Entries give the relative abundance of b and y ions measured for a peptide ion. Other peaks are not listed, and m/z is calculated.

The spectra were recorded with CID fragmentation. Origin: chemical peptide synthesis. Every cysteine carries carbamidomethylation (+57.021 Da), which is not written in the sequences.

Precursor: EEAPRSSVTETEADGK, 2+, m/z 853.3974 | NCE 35
mz:259.092 int:1 b2
mz:319.161 int:12 y3
mz:330.130 int:1 b3
mz:390.198 int:19 y4
mz:475.227 int:1 y9++
mz:519.241 int:7 y5
mz:543.757 int:1 b10++
mz:562.259 int:1 y11++
mz:583.283 int:5 b5
mz:594.281 int:1 b11++
mz:620.289 int:33 y6
mz:640.310 int:2 y12++
mz:670.315 int:2 b6
mz:688.836 int:16 y13++
mz:694.320 int:3 b13++
mz:724.355 int:100 y14++
mz:749.331 int:9 y7
mz:751.834 int:1 b14++
mz:757.348 int:7 b7
mz:780.345 int:12 b15++
mz:788.876 int:41 y15++
mz:856.416 int:1 b8
mz:949.447 int:3 y9
mz:957.464 int:11 b9
mz:1036.479 int:4 y10
mz:1086.506 int:40 b10
mz:1123.511 int:9 y11
mz:1187.554 int:13 b11
mz:1279.612 int:2 y12
mz:1316.596 int:39 b12
mz:1376.665 int:3 y13
mz:1387.634 int:21 b13
mz:1447.702 int:1 y14
mz:1502.661 int:70 b14
mz:1559.682 int:13 b15

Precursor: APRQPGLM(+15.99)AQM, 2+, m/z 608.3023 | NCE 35
mz:278.117 int:7 y2
mz:304.169 int:1 b6++
mz:325.198 int:5 b3
mz:349.154 int:3 y3
mz:360.711 int:1 b7++
mz:434.229 int:6 b8++
mz:453.257 int:31 b4
mz:469.747 int:13 b9++
mz:496.189 int:10 y4
mz:533.777 int:100 b10++
mz:550.310 int:5 b5
mz:572.784 int:7 y10++
mz:609.273 int:1 y5
mz:666.295 int:1 y6
mz:720.415 int:20 b7
mz:763.348 int:25 y7
mz:867.451 int:19 b8
mz:891.406 int:2 y8
mz:938.488 int:15 b9
mz:1047.507 int:3 y9
mz:1066.546 int:2 b10

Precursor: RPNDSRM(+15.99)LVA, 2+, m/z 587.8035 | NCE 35
mz:189.123 int:1 y2
mz:254.161 int:2 b2
mz:285.635 int:1 b5++
mz:302.207 int:1 y3
mz:303.176 int:1 y5++
mz:363.686 int:3 b6++
mz:368.204 int:1 b3
mz:404.205 int:1 y7++
mz:437.203 int:2 b7++
mz:449.243 int:1 y4
mz:461.227 int:1 y8++
mz:483.231 int:100 b4
mz:493.745 int:5 b8++
mz:509.753 int:2 y9++
mz:543.280 int:31 b9++
mz:570.263 int:11 b5
mz:605.344 int:1 y5
mz:692.376 int:65 y6
mz:726.364 int:2 b6
mz:807.403 int:2 y7
mz:921.446 int:3 y8
mz:986.484 int:1 b8
mz:1018.499 int:5 y9

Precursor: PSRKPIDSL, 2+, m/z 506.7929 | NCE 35
mz:185.092 int:2 b2
mz:219.134 int:8 y2
mz:235.148 int:1 b4++
mz:283.674 int:2 b5++
mz:334.161 int:2 y3
mz:336.700 int:1 y6++
mz:340.216 int:20 b6++
mz:341.193 int:8 b3
mz:397.730 int:100 b7++
mz:441.246 int:63 b8++
mz:447.245 int:1 y4
mz:458.267 int:7 y8++
mz:469.288 int:23 b4
mz:544.298 int:11 y5
mz:566.341 int:3 b5
mz:672.393 int:5 y6
mz:679.425 int:27 b6
mz:794.452 int:16 b7
mz:828.494 int:3 y7
mz:881.484 int:1 b8
mz:915.526 int:3 y8

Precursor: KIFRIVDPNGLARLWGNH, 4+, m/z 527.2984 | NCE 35
mz:156.077 int:6 y1
mz:164.074 int:1 y3++
mz:195.131 int:1 b3++
mz:220.151 int:1 b5+++
mz:242.186 int:1 b2
mz:253.174 int:1 b6+++
mz:257.114 int:1 y4++
mz:261.473 int:1 y6+++
mz:270.120 int:1 y2
mz:273.182 int:1 b4++
mz:285.152 int:1 y7+++
mz:327.141 int:4 y3
mz:329.724 int:1 b5++
mz:341.854 int:1 y9+++
mz:379.258 int:5 b6++
mz:389.255 int:1 b3
mz:391.706 int:1 y6++
mz:412.220 int:34 y11+++
mz:418.584 int:1 b11+++
mz:427.225 int:4 y7++
mz:436.771 int:64 b7++
mz:442.263 int:2 b12+++
mz:450.562 int:3 y12+++
mz:483.585 int:2 y13+++
mz:485.298 int:4 b8++
mz:494.296 int:3 b13+++
mz:512.278 int:35 y9++
mz:513.220 int:8 y4
mz:521.279 int:1 y14+++
mz:531.991 int:1 b14+++
mz:542.319 int:3 b9++
mz:545.356 int:1 b4
mz:569.299 int:7 y10++
mz:570.830 int:4 b10++
mz:573.313 int:3 y15+++
mz:613.025 int:4 b16+++
mz:617.826 int:100 y11++
mz:626.305 int:3 y5
mz:627.372 int:5 b11++
mz:658.440 int:1 b5
mz:675.339 int:11 y12++
mz:724.873 int:3 y13++
mz:757.508 int:2 b6
mz:781.415 int:2 y14++
mz:782.406 int:2 y6
mz:797.483 int:1 b14++
mz:853.443 int:2 y7
mz:859.466 int:1 y15++
mz:872.535 int:9 b7
mz:890.523 int:2 b15++
mz:919.033 int:3 b16++
mz:933.000 int:1 y16++
mz:966.527 int:1 y8
mz:969.588 int:1 b8
mz:1023.548 int:1 y9
mz:1083.631 int:1 b9
mz:1137.591 int:1 y10
mz:1140.652 int:1 b10
mz:1324.774 int:1 b12